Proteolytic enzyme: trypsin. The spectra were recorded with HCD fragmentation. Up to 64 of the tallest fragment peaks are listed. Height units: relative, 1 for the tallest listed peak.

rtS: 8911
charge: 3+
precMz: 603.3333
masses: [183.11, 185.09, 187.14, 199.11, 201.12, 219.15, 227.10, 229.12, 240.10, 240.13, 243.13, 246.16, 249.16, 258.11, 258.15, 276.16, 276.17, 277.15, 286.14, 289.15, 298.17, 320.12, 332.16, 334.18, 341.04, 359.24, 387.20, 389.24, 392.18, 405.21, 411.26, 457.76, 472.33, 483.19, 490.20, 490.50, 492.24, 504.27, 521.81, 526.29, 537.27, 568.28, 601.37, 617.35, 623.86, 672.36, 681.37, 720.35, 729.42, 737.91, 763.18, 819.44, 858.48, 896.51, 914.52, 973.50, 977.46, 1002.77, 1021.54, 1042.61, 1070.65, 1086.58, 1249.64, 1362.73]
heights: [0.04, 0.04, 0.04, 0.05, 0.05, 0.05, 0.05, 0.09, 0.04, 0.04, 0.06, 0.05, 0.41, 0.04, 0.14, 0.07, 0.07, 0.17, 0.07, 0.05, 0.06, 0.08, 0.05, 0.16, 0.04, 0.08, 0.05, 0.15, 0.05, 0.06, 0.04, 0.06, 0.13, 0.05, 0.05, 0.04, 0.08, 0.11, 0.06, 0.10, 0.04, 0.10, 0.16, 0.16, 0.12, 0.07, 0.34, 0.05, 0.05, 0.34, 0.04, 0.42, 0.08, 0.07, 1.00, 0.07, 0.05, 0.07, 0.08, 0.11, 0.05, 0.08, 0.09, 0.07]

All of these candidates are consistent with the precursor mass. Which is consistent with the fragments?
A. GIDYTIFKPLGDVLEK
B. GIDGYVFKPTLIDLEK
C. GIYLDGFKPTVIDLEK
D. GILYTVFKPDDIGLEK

C. The number of matched b and y ions is 4 for A, 6 for B, 13 for C and 6 for D.

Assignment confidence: secure, 99%
Fragment matches:
183.11: TV-H2O internal
199.11: PT internal
201.12: TV internal
229.12: LD internal
243.13: LE internal
249.16: IY-CO internal
258.15: y2-H2O
276.16: y2
276.17: FK internal
277.15: IY internal
286.14: LDG internal
298.17: PTV internal
320.12: DGF internal
334.18: b3
389.24: y3
392.18: YLD internal
411.26: PTVI internal
457.76: y8++
504.27: y4
521.81: y9++
526.29: PTVID internal
617.35: y5
623.86: y11++
672.36: y12-H2O++
681.37: y12++
737.91: y13++
819.44: y14++
896.51: y8-H2O
914.52: y8
1042.61: y9